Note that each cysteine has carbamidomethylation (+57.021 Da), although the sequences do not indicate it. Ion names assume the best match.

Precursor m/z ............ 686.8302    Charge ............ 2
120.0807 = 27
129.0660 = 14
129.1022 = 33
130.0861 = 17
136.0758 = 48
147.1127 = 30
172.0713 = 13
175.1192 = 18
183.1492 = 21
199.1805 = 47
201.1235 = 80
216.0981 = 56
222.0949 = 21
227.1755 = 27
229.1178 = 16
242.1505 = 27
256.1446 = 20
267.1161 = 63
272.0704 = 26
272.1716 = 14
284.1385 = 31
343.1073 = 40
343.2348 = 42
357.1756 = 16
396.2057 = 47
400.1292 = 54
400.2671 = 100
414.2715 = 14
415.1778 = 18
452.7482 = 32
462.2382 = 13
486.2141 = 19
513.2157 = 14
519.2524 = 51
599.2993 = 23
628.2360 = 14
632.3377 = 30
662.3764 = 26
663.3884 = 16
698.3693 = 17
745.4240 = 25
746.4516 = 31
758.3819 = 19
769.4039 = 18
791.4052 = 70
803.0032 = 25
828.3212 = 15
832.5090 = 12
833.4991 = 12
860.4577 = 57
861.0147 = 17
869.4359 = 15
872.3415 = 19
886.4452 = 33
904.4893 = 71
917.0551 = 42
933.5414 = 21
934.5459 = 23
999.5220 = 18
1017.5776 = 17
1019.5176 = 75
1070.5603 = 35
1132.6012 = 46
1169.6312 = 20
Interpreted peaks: {"175.1192": "y1 +R", "519.2524": "y5", "632.3377": "y6 +L", "745.4240": "y7 +L", "272.0704": "b2 +CQ[Ammonia-loss]", "343.1073": "b3 +A", "400.1292": "b4 +G", "513.2157": "b5 +L", "628.2360": "b6 +D"}
Possible identities:
1. CQ[Ammonia-loss]AGLDLLGSAER	more likely than not
Observed mass: 1371.646 Da

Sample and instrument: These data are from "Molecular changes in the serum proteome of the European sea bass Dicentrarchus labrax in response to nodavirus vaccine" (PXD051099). Species sampled: Dicentrarchus labrax. The study characterises the serum proteome of European sea bass by shotgun proteomics and compares serum from fish vaccinated against red-spotted grouper nervous necrosis nodavirus (RGNNV) with serum from unvaccinated fish. The peptides result from digestion with trypsin. Acquired on Orbitrap Exploris 480.